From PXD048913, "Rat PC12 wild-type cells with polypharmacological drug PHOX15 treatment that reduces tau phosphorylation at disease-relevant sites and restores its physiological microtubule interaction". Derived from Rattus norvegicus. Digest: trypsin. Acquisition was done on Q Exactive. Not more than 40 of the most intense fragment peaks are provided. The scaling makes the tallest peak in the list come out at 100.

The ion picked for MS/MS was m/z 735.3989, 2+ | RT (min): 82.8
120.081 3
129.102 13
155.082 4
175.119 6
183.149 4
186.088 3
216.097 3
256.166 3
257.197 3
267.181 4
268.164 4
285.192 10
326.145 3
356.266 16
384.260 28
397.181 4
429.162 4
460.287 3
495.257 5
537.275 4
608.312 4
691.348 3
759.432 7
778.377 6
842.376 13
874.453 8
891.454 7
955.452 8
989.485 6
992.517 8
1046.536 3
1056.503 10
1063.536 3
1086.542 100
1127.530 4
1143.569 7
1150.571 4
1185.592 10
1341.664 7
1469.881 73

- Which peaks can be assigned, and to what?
  175.119: y1 | 460.287: y4 | 759.432: y7 | 874.453: y8 | 989.485: y9 | 1086.542: y10 | 1185.592: y11 | 285.192: b3 | 384.260: b4 | 267.181: b3-18 | 268.164: b3-17 | 992.517: b10-18 | 257.197: a3 | 356.266: a4 | 256.166: internal-GVV

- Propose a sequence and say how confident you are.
  #1 KGVVPDDAVETLAR (secure, 99%)